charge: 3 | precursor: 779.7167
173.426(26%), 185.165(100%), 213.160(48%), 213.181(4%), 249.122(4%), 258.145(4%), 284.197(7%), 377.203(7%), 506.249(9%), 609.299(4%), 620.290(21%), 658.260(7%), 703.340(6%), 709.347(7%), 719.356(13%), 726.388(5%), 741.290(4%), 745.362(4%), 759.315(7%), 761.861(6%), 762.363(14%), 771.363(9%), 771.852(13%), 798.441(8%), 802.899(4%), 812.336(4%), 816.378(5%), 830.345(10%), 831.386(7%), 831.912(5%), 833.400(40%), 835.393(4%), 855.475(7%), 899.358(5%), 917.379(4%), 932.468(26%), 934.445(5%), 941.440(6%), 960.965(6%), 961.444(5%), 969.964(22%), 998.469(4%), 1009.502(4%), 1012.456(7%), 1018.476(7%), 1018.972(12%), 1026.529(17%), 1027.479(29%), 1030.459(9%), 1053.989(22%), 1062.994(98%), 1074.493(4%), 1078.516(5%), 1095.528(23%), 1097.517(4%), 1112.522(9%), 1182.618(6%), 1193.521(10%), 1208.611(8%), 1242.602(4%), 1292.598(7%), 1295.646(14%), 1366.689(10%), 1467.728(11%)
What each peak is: {"185.17": "a2", "213.16": "b2", "258.15": "y2-H2O", "284.20": "b3", "377.20": "y3", "506.25": "y4", "620.29": "y5", "703.34": "b14²⁺", "719.36": "y6", "802.90": "y14²⁺", "816.38": "y7-NH3", "833.40": "y7", "932.47": "y8", "941.44": "y17²⁺", "960.97": "y18-H2O²⁺", "961.44": "y18-NH3²⁺", "969.96": "y18²⁺", "1018.48": "y19-H2O²⁺", "1018.97": "y19-NH3²⁺", "1027.48": "y19²⁺", "1053.99": "y20-H2O²⁺", "1062.99": "y20²⁺", "1078.52": "y9-NH3", "1095.53": "y9", "1112.52": "y21²⁺", "1208.61": "y10", "1242.60": "b13", "1295.65": "y11", "1366.69": "y12", "1467.73": "y13"}
Match: LVADGGYGHTASLYVNVNETEK (confident, 99%)
Molecular formula: C102H157N27O36
Mass error: -0.1 ppm
Explained intensity: 70%
Bond coverage: 17 of 21
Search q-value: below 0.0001
From protein: Aldehyde-alcohol dehydrogenase (CLOSTASPAR_00305, C0CTK7)
Position in protein: 372-393
Protein's organism: [Clostridium] asparagiforme
Residues the ladder does not order: G6-G8, T20-K22

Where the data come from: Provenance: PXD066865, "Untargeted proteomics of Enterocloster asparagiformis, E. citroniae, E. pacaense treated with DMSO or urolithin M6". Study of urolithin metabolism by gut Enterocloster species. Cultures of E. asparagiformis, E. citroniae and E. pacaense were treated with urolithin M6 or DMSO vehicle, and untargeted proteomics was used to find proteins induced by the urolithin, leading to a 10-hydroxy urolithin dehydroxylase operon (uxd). Sample conditions: material: cell lysate; treatment: vehicle (DMSO); time: 4 h. The digest was prepared with trypsin. What were the spectra measured on? Orbitrap Fusion.